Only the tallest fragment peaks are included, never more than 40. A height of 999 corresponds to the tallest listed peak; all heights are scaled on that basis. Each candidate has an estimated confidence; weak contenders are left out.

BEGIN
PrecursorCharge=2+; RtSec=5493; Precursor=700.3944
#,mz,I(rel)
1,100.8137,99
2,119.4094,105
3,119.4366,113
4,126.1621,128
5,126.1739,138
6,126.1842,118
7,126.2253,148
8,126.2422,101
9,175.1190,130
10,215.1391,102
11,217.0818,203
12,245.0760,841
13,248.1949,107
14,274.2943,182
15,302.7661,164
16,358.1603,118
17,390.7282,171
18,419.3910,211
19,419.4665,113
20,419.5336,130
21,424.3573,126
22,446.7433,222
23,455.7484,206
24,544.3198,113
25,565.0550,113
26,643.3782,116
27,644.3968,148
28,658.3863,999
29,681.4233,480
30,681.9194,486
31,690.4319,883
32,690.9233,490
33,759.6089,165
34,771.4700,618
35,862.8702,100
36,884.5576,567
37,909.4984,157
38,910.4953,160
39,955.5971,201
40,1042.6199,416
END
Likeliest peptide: DELSALIGAILER (confidence 0.99)
Modifications: none
Theoretical neutral mass: 1398.7718 Da
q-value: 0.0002
Protein's organism: Drosophila melanogaster
Neutral mass: 1398.774 Da
Stretches of unproven order: D1-E2, G8-E12
Peak annotations: 175.1190: y1; 658.3863: y6; 771.4700: y7; 884.5576: y8; 955.5971: y9; 1042.6199: y10; 245.0760: b2; 358.1603: b3; 217.0818: a2

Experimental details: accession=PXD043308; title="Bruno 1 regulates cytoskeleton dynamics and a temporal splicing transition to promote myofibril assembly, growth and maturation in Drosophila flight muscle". Source species: Drosophila melanogaster. Conditions of this sample: material: flight muscle. Digestion protease: trypsin. Mass spectrometer Q Exactive HF, fragmentation HCD.